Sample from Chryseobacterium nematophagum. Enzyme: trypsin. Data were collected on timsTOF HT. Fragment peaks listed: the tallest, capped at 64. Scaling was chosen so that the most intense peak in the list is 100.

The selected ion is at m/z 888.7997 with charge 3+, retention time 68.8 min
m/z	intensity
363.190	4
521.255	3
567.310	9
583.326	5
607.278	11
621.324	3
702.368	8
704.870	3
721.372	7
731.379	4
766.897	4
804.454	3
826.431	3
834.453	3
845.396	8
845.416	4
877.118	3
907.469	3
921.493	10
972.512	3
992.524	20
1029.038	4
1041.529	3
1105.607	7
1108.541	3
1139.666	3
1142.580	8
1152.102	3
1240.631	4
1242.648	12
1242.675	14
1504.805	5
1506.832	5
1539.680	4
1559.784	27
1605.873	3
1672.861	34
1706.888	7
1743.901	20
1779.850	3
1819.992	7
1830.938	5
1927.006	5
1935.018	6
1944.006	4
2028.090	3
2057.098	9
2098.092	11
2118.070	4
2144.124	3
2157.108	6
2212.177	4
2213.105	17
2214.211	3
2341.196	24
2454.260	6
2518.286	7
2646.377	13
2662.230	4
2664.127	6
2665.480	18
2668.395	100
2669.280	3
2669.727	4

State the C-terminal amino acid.
Lysine, written K.

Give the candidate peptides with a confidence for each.
1) [Gln->pyro-Glu]-QVIKDYDITTVYHLASLLSGTSEK (confidence 0.99)

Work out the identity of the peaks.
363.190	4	y(3)
521.255	3	y(5)
567.310	9	b(5)
583.326	5	?
607.278	11	?
621.324	3	b(11)-H2O++
702.368	8	?
704.870	3	?
721.372	7	y(7)
731.379	4	?
766.897	4	?
804.454	3	?
826.431	3	?
834.453	3	y(8)
845.396	8	b(7)
845.416	4	?
877.118	3	?
907.469	3	b(16)-NH3++
921.493	10	y(9)
972.512	3	b(17)++
992.524	20	y(10)
1029.038	4	b(18)++
1041.529	3	b(9)-H2O
1105.607	7	y(11)
1108.541	3	?
1139.666	3	?
1142.580	8	b(10)-H2O
1152.102	3	?
1240.631	4	?
1242.648	12	b(11)-NH3
1242.675	14	y(12)
1504.805	5	y(14)
1506.832	5	?
1539.680	4	?
1559.784	27	b(13)
1605.873	3	y(15)
1672.861	34	b(14)
1706.888	7	y(16)
1743.901	20	b(15)
1779.850	3	?
1819.992	7	y(17)
1830.938	5	b(16)
1927.006	5	b(17)-NH3
1935.018	6	y(18)
1944.006	4	b(17)
2028.090	3	?
2057.098	9	b(18)
2098.092	11	y(19)
2118.070	4	?
2144.124	3	b(19)
2157.108	6	?
2212.177	4	?
2213.105	17	y(20)
2214.211	3	?
2341.196	24	y(21)
2454.260	6	y(22)
2518.286	7	b(23)
2646.377	13	?
2662.230	4	?
2664.127	6	?
2665.480	18	?
2668.395	100	?
2669.280	3	?
2669.727	4	?